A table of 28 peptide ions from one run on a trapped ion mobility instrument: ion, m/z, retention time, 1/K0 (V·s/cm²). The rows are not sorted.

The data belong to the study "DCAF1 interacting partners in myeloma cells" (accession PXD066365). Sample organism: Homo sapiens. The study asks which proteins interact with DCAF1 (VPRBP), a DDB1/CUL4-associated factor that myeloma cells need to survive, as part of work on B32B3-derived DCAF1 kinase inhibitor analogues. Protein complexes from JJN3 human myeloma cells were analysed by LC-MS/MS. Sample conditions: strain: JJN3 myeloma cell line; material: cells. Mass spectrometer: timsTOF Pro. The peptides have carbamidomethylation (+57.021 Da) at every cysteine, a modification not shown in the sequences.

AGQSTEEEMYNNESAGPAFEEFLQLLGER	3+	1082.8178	115.2	1.074
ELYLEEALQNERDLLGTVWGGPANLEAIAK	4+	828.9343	116.4	1.061
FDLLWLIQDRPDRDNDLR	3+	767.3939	102.9	0.926
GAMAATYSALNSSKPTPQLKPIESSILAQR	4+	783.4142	87.1	0.982
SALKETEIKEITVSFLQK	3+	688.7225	86.3	0.920
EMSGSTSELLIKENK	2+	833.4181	52.4	1.082
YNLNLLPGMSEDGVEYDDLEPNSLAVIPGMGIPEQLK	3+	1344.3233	114.1	1.196
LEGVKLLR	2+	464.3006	56.3	0.823
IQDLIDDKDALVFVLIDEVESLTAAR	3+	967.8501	118.9	1.201
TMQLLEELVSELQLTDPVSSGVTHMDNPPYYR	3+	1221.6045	117.0	1.135
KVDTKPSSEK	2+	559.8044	41.1	0.922
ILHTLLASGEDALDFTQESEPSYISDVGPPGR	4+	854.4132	101.8	1.002
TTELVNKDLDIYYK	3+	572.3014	71.8	0.820
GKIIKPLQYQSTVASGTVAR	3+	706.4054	55.3	0.914
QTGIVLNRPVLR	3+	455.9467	57.7	0.777
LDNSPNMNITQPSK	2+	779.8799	52.1	1.005
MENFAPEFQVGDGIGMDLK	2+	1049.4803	100.9	1.180
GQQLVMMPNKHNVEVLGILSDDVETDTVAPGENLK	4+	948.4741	98.8	1.115
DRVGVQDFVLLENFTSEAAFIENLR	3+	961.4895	116.9	1.026
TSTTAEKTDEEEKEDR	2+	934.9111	11.2	1.115
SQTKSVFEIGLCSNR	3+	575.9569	99.1	0.811
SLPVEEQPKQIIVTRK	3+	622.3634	53.4	0.882
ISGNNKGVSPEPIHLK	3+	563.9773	42.6	0.840
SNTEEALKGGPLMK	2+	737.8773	49.6	1.010
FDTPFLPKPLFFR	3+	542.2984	102.5	0.863
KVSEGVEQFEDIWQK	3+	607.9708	84.2	0.811
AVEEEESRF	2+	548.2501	42.3	0.840
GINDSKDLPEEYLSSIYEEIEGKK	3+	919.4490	106.4	1.096